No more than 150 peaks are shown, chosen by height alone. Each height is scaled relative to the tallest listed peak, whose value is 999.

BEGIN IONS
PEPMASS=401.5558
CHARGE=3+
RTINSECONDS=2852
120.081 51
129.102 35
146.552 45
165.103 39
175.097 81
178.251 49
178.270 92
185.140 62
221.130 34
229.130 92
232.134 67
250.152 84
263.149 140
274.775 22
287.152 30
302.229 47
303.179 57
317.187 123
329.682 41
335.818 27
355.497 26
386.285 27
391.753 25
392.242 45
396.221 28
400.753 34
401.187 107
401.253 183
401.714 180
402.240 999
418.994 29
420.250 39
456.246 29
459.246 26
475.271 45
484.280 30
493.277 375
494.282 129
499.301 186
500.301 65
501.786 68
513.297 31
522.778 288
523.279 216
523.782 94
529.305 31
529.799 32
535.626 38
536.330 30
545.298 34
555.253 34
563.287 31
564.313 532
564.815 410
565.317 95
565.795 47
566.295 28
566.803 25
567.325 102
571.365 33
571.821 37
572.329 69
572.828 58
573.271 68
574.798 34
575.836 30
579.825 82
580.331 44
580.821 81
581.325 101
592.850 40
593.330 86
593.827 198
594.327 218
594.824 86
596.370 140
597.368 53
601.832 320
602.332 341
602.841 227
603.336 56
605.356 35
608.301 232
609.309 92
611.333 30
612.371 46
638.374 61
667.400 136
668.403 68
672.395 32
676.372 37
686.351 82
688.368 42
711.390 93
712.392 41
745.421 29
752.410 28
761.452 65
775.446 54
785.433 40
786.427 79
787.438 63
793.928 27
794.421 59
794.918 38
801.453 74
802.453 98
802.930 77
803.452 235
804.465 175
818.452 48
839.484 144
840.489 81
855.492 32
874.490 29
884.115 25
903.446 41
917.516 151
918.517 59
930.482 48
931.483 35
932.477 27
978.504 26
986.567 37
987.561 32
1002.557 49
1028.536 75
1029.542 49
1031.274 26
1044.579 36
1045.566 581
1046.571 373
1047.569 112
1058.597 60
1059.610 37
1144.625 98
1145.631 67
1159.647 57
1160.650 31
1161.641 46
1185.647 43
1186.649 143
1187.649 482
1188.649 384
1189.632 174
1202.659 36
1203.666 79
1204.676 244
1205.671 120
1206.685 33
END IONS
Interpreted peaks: imm(F) at 120.081; y4^2 at 250.152; y2 at 303.179; z7^2 at 420.250; c4 at 493.277; c4+i at 494.282; y4 at 499.301; y4+i at 500.301; y8^2 at 501.786; z9^2 at 529.305; z5+1 at 597.368; precursor^2 at 601.832; precursor^2+i at 602.332; c5 at 608.301; c5+i at 609.309; y5 at 612.371; b6-18 at 686.351; z6 at 711.390; z6+i at 712.392; c7 at 818.452; z7 at 839.484; z7+1 at 840.489; y7 at 855.492; c8 at 917.516; c8+i at 918.517; z8 at 986.567; z8+1 at 987.561; y8 at 1002.557; b9 at 1028.536; b9+i at 1029.542; c9 at 1045.566; c9+i at 1046.571; c9+2i at 1047.569; z9+1 at 1058.597; z9+1+i at 1059.610; precursor at 1202.659
Matches: {"EAFKDIPVQR": "99%"}
PTMs: none
Elemental formula: C54H87N15O16
Organism: Homo sapiens
Measured neutral mass: 1201.646 Da

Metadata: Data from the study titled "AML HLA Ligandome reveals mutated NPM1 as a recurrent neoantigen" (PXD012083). The sample was sourced from Homo sapiens. Which protease was used? None; the peptides were measured undigested. How were the ions fragmented? By EThcD.